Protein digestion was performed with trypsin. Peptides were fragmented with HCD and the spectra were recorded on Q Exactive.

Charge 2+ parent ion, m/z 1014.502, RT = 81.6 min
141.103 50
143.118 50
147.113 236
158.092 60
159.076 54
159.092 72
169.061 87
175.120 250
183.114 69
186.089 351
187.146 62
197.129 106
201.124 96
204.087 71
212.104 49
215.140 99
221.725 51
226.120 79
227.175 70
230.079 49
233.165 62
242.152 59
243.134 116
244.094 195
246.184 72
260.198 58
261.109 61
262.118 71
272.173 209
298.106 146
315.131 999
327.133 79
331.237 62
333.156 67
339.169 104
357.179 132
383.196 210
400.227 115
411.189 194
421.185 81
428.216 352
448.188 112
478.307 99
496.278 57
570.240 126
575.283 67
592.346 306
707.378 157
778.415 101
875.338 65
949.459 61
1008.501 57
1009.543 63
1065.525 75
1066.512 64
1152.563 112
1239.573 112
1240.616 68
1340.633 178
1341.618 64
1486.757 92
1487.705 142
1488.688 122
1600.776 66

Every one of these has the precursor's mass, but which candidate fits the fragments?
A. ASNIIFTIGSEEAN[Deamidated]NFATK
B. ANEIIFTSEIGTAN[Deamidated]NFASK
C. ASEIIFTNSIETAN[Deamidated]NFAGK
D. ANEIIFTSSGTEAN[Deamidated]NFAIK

Result: D, ANEIIFTSSGTEAN[Deamidated]NFAIK. Totals of matched b and y ions: 2 for A, 9 for B, 4 for C and 17 for D.

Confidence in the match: high, 95%
Assigned peaks: 147.113: y1, 260.198: y2, 331.237: y3, 478.307: y4, 592.346: y5, 707.378: y6, 778.415: y7, 1008.501: y9, 1065.525: y10, 1152.563: y11, 1239.573: y12, 1340.633: y13, 1487.705: y14, 1600.776: y15, 186.089: b2, 315.131: b3, 428.216: b4, 169.061: b2-17, 298.106: b3-17, 411.189: b4-17, 158.092: a2, 159.076: internal GT, 215.140: internal EI-28, 227.175: internal II, 230.079: internal N[Deamidated]N, 243.134: internal EI, 244.094: internal NE, 262.118: internal NF, 333.156: internal NFA, 339.169: internal NEI-18, 357.179: internal NEI